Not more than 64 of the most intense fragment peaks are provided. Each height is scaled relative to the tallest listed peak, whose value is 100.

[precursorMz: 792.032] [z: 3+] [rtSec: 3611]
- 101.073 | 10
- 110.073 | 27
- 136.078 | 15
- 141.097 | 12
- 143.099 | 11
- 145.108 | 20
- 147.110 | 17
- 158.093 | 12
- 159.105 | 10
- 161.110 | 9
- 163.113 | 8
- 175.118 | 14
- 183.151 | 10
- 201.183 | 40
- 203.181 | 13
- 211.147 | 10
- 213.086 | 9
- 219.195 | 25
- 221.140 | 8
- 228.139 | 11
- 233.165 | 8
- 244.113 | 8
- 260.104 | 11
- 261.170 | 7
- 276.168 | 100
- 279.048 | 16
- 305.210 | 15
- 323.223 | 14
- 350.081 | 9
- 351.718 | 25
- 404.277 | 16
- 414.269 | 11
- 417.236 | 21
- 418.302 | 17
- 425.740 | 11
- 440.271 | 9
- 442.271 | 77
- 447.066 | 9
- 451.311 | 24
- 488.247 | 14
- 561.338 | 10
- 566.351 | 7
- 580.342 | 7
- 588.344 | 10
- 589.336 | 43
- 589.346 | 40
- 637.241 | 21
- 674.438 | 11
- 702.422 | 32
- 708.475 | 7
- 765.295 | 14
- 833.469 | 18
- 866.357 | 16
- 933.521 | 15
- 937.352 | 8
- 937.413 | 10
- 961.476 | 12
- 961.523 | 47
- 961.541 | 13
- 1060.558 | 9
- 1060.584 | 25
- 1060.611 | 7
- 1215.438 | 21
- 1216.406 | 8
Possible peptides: {"(+304.21)-HFIMQVVC(+45.99)EATQC(+45.99)PDTR": "99%"}
Chemical formula: C92[13C]7H160N27[15N]O29S5
Calculated monoisotopic mass: 2373.0715 Da
Matched intensity: 56%
Source protein: Importin subunit beta-1 (KPNB1, Q14974)
Residues: 216-232
Taxon: Homo sapiens
Order not shown by the fragments: C8-A10, P14-D15
Assigned peaks:
276.168,y2
442.271,b1
961.523,b5
589.336,b2
702.422,b3
110.073,immonium H
1060.584,b6
351.718,b3 2+
637.241,y5
417.236,b4 2+
1215.438,y10
833.469,b4
866.357,y7
279.048,internal C(+45.99)E
305.210,cleaved tag
933.521,a5
175.118,y1
488.247,y4
765.295,y6
158.093,y1-NH3
674.438,a3
414.269,a1
561.338,a2
213.086,internal PD
350.081,internal C(+45.99)EA
580.342,b7 2+

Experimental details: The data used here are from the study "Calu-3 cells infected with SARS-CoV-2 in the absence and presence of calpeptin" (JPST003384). The sample analysed here came from Homo sapiens. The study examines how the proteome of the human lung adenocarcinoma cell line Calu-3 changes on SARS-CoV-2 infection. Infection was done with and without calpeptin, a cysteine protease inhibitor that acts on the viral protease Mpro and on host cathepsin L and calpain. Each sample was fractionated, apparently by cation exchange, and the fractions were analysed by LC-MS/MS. Recorded for this sample: strain: Calu-3; material: cells. Enzyme: trypsin. These spectra were measured on TripleTOF 5600.